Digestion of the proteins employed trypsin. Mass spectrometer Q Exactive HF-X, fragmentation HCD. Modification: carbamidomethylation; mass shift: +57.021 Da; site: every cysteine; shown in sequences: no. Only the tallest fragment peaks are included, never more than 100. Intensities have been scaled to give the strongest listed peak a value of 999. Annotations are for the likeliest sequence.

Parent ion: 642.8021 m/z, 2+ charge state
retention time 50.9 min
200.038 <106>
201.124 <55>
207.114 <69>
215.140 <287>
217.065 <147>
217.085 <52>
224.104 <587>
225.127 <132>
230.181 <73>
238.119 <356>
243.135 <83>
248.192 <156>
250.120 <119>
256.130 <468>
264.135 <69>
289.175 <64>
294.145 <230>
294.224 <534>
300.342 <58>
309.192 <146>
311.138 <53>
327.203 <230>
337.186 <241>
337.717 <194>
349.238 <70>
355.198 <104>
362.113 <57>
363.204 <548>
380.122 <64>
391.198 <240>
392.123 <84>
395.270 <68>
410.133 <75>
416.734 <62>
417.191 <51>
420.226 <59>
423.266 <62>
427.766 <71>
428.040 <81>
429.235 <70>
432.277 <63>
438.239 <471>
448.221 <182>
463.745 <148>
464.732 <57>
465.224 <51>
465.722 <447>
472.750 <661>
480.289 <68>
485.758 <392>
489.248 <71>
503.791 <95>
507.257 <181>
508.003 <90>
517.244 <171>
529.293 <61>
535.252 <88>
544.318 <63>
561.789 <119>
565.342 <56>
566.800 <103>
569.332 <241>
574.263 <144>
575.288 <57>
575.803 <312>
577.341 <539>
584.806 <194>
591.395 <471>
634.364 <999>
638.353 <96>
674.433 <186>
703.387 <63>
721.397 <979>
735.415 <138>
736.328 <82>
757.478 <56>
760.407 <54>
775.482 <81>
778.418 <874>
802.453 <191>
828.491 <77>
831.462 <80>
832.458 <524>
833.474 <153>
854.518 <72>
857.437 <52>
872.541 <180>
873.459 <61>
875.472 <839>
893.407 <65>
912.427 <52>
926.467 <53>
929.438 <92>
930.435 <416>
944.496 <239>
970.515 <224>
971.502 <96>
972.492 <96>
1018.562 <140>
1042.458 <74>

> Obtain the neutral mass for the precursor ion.
1283.590 Da, i.e. (m/z − 1.00728) × 2.

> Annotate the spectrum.
  215.140 a2
  225.127 b2-18
  243.135 b2
  294.224 y2
  392.123 b3-18
  410.133 b3
  423.266 y3
  429.235 y9-18^2+
  438.239 y9^2+
  472.750 y10-98^2+
  480.289 y4
  529.293 y11-98^2+
  577.341 y5
  634.364 y6
  703.387 y7-18
  721.397 y7
  760.407 y8-18
  778.418 y8
  875.472 y9
  893.407 b10-98
  944.496 y10-98

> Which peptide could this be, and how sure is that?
{"EIS[Phospho]PGSGPGEIR[Label:13C(6)]": "99%"}

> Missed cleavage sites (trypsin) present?
None.

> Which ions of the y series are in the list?
y2, y3, y4, y5, y6, y7, y8 and y9.

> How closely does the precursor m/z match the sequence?
The calculated m/z is 642.8000, so the error is +3.3 ppm.

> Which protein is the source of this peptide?
Band 4.1-like protein 2 (EPB41L2, O43491), residues 713 to 724.